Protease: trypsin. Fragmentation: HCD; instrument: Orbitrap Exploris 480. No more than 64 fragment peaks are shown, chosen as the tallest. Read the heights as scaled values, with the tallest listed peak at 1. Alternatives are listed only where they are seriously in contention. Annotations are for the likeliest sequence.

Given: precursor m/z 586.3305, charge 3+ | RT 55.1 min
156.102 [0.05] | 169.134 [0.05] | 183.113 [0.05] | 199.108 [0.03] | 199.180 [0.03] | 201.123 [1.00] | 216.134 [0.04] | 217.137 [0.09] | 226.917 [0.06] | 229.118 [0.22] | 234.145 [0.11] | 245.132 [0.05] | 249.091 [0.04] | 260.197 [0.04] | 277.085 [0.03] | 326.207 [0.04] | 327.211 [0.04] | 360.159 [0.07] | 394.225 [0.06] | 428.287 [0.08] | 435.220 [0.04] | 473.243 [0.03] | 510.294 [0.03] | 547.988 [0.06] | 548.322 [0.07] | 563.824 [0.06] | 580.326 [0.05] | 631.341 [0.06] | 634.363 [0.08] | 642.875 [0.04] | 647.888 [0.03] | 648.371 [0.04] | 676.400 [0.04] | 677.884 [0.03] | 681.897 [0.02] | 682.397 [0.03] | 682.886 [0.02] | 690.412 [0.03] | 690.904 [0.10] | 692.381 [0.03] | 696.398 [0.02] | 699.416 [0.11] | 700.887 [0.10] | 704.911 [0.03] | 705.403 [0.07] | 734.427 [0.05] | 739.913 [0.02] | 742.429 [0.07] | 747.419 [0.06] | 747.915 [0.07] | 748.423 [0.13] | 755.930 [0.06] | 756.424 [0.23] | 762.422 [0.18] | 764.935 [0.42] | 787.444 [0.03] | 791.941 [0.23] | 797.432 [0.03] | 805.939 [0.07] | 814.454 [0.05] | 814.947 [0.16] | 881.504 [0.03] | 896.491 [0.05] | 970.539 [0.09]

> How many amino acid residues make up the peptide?
Peptide length = 15 residues.

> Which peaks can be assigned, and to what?
y2 +SK = 234.145; y4 +SN = 435.220; y6 +PV = 631.341; y7 +R = 787.444; y7++ = 394.225; y11++ = 642.875; y12++ +L = 699.416; y13++ +M = 764.935; y13+++ = 510.294; y14+++ +I = 547.988; b2 +DI = 229.118; b3 +M = 360.159; b4 +L = 473.243; b6 +IR = 742.429; b8 +LD = 970.539; b9++ +R = 563.824; b12++ +PVS = 705.403; b13++ +N = 762.422; b14++ +S = 805.939; y2-H2O = 216.134; y11-NH3++ = 634.363; y12-H2O++ = 690.412; y12-NH3++ = 690.904; y13-H2O++ = 755.930; y13-NH3++ = 756.424; b12-H2O++ = 696.398; b14-NH3++ = 797.432; a2 = 201.123; parent-H2O+++ = 580.326; int IM-CO = 217.137; int IM = 245.132; y14+++ isotope = 548.322

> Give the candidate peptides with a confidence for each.
DIMLIRLDRPVSNSK (99%)